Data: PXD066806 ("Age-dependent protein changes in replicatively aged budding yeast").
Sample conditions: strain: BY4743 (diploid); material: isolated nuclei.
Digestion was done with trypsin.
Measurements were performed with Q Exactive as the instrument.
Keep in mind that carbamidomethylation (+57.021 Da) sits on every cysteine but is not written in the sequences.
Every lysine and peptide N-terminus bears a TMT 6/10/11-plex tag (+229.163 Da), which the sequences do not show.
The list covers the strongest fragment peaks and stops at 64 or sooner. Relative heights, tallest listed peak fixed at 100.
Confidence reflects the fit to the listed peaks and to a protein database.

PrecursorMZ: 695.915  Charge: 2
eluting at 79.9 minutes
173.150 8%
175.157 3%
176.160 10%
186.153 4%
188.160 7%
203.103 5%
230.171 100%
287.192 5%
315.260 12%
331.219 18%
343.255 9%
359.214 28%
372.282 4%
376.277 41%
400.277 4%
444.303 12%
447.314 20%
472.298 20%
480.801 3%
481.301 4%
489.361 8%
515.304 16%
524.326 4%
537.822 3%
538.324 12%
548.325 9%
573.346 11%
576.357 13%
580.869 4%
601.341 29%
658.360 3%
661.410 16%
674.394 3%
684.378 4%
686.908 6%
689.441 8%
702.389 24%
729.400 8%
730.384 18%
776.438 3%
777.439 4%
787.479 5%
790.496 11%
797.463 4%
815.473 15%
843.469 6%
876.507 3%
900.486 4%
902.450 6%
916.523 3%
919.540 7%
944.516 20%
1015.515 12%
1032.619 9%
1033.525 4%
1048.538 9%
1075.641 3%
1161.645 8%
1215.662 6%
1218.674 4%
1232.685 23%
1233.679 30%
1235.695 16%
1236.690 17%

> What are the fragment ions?
m/z 376.28: y1
m/z 447.31: y2
m/z 576.36: y3
m/z 689.44: y4
m/z 790.50: y5
m/z 919.54: y6
m/z 1032.62: y7
m/z 359.21: b1
m/z 472.30: b2
m/z 601.34: b3
m/z 702.39: b4
m/z 815.47: b5
m/z 944.52: b6
m/z 684.38: b4-H2O
m/z 797.46: b5-H2O
m/z 331.22: a1
m/z 444.30: a2
m/z 573.35: a3
m/z 674.39: a4
m/z 787.48: a5
m/z 916.52: a6
m/z 686.91: prec-H2O++
m/z 230.17: intact tag

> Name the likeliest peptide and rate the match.
1) ELETLEAK, probability 0.99

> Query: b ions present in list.
b1, b2, b3, b4, b5 and b6.